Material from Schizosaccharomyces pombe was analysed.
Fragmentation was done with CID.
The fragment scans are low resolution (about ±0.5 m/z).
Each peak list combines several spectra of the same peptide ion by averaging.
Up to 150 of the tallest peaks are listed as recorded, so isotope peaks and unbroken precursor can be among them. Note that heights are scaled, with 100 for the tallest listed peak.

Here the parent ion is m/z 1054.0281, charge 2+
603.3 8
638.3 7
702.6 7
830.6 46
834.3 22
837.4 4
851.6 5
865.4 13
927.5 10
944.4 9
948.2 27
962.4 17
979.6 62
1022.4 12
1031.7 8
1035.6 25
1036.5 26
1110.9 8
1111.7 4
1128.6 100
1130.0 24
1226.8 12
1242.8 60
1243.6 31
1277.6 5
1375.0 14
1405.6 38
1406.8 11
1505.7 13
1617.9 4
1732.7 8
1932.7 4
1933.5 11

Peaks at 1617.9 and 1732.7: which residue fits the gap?
The residue mass of aspartate (D) is 115.0, which matches the gap of 114.8.

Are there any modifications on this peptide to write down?
Yes, the peptide is modified: oxidation on M5.

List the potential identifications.
- VLQDM[Oxidation]VYNPSNNILDSLR (0.99)

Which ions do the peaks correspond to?
830.6 (y7) | 944.4 (y8) | 1031.7 (y9) | 1128.6 (y10) | 1242.8 (y11) | 1405.6 (y12) | 948.2 (y16²⁺) | 702.6 (b6) | 865.4 (b7) | 979.6 (b8) | 1277.6 (b11) | 1617.9 (b14) | 1732.7 (b15) | 1932.7 (b17) | 927.5 (y8-NH3) | 962.4 (b8-NH3) | 837.4 (a7) | 603.3 (b5 or y5)